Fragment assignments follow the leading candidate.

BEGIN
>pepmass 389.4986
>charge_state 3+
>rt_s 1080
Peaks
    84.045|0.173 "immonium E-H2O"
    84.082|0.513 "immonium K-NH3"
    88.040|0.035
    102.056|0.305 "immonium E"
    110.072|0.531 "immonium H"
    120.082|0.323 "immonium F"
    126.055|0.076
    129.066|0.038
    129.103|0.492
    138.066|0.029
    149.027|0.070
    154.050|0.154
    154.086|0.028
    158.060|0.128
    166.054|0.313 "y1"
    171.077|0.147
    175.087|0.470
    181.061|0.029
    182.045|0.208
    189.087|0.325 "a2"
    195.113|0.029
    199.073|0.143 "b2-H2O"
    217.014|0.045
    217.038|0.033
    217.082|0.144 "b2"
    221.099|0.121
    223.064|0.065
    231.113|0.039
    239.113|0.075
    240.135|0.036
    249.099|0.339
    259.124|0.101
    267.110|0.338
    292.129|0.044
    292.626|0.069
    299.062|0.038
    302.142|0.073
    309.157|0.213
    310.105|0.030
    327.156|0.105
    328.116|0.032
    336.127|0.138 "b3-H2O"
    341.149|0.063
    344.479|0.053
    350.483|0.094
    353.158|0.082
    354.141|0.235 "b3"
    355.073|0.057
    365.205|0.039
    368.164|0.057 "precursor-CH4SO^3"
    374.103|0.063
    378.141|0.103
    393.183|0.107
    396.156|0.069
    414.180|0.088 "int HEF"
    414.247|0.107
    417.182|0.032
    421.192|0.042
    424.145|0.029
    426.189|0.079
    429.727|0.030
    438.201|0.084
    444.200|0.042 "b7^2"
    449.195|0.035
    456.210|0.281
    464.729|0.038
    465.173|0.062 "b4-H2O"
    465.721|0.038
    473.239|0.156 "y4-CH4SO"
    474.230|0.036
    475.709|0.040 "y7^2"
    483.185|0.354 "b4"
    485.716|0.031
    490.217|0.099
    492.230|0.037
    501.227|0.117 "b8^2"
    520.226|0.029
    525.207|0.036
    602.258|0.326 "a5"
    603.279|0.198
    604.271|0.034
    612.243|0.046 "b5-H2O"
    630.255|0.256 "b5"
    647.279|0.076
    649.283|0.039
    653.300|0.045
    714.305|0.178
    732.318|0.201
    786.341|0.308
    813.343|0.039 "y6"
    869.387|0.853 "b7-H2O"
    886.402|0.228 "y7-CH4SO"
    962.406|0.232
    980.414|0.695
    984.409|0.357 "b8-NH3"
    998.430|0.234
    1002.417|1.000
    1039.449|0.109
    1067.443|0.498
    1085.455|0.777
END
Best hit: SEHEFKENM[Oxidation]
Estimated probability: 0.99
Formula: C48H71N13O19S | Calculated mass: 1165.4710 Da | Precursor error: +2.6 ppm | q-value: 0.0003 | Precursor neutral mass: 1165.474 Da | Order not shown by the fragments: S1-E2, K6-E7

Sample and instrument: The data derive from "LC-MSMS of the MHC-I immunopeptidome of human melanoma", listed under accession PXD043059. The sample comes from Homo sapiens. Experimental condition: extract: MHC class I immunoprecipitated peptides. These peptides were analyzed without prior protease digestion. The mass spectrometer used for acquisition was orbitrap.